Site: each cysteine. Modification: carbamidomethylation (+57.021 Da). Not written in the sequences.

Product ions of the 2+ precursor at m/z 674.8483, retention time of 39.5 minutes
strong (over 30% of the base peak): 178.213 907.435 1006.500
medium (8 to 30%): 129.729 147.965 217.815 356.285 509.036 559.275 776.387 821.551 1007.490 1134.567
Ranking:
  LTQVMK(gg)EETR - 90%
Modified residues: a diglycine remnant of ubiquitin on K6; Chemical formula: C55H97N17O20S; Theoretical neutral mass: 1347.6816 Da; Error: +0.3 ppm; Bonds covered: 4 of 9; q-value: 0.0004; Measured neutral mass: 1347.682 Da; Order not fixed by the main ion series: L1-T2, K6-R10
Interpreted peaks:
776.39 → y5
907.44 → y6
1006.50 → y7
1134.57 → y8
559.28 → y8-NH3++

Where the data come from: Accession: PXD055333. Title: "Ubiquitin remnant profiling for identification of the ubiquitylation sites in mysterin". The sample was sourced from Homo sapiens. Recorded for this sample: strain: HEK293T; material: cells; genotype: mysterin RZ finger mutant (H4509A) overexpression; extract: K-ε-GG ubiquitin remnant peptide enrichment. For digestion, trypsin was used. Which instrument and fragmentation? Orbitrap Fusion Lumos and HCD.